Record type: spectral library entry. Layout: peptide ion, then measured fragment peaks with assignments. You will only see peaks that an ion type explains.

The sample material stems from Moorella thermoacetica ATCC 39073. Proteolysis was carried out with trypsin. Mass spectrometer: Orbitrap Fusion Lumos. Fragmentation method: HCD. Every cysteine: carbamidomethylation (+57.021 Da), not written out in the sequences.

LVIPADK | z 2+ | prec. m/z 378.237
129.103 10 y1-18
130.087 6 y1-17
147.113 11 y1
185.165 78 a2
213.160 31 b2
215.618 3 y4^2+
244.129 4 y2-18
262.140 32 y2
282.182 3 internal IPA
284.124 26 internal PAD
333.178 17 y3
397.210 6 internal IPAD
412.219 7 y4-18
430.230 100 y4
525.306 7 y5-18
543.315 33 y5
642.381 5 y6
Confidence: 0.99

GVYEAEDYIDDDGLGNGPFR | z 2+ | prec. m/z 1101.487
129.102 12 a2
136.076 86 imm(Y)
175.119 11 y1
183.077 6 internal EA-18
201.087 7 internal EA
245.078 5 internal ED
265.119 18 internal YE-28
293.113 48 internal YE
316.113 10 internal AED
320.161 21 b3
364.151 24 internal YEA
392.183 5 internal VYE
402.214 5 y3-17
419.242 10 y3
421.208 5 a4
445.156 4 internal EAED
449.205 12 b4
459.235 7 y4-17
476.263 26 y4
479.176 5 internal AEDY
492.245 7 a5
520.241 7 b5
573.284 4 y5-17
590.306 10 y5
630.295 6 y6-17
647.328 42 y6
649.278 5 b6
746.298 4 b7-18
760.412 9 y7
764.309 6 b7
800.408 6 y8-17
817.432 100 y8
915.439 5 y9-17
927.373 4 b8
932.459 48 y9
1047.485 49 y10
1144.503 5 y11-18
1145.494 7 y11-17
1162.513 92 y11
1275.599 61 y12
1438.660 38 y13
1553.690 33 y14
1664.707 6 y15-18
1682.733 19 y15
1753.771 18 y16
Confidence: 0.99

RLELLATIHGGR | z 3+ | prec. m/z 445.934
110.071 13 imm(H)
175.119 30 y1
213.614 57 y4^2+
268.166 17 internal LAT-18
286.176 12 internal LAT
289.162 56 y3
399.235 20 b3
426.221 100 y4
439.930 11 prec-18^3+
512.320 54 b4
539.305 28 y5
625.404 40 b5
640.352 27 y6
668.448 11 a6
696.441 36 b6
711.392 21 y7
769.491 11 a7
779.479 24 b7-18
797.489 40 b7
882.576 18 a8
910.577 15 b8
Confidence: 0.99

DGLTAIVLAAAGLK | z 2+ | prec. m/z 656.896
129.103 8 y1-18
147.113 10 y1
173.092 11 internal TA
185.129 8 internal AI
185.165 8 internal IV-28
197.128 8 internal LT-18
213.160 10 internal IV
215.139 16 internal LT
242.150 8 internal AGL
254.150 8 internal GLT-18
258.146 11 a3
268.166 9 internal LTA-18
272.158 7 internal GLT
284.199 7 internal AIV
286.140 26 b3
286.176 7 internal LTA
317.219 12 y3
369.177 29 b4-18
387.190 19 b4
388.256 18 y4
440.214 37 b5-18
458.226 22 b5
459.293 22 y5
530.332 36 y6
553.297 8 b6-18
571.310 9 b6
643.414 53 y7
742.483 100 y8
855.568 79 y9
926.604 61 y10
1027.652 64 y11
Confidence: 0.99

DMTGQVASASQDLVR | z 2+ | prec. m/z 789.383
159.077 4 internal TG
175.119 9 y1
186.087 7 internal GQ
188.103 10 internal SQ-28
198.088 6 internal SQ-18
216.098 9 internal SQ
219.080 16 a2
230.114 5 internal ASA
247.075 10 b2
287.135 16 internal TGQ
329.183 8 internal VASA
348.124 9 b3
387.133 5 b4-18
387.272 11 y3
533.201 7 b5
632.271 5 b6
703.314 6 b7
717.392 19 y6
875.459 52 y8
928.490 5 y9-18
946.496 100 y9
1045.566 45 y10
1173.616 8 y11
1230.655 16 y12
1331.696 5 y13
Confidence: 0.99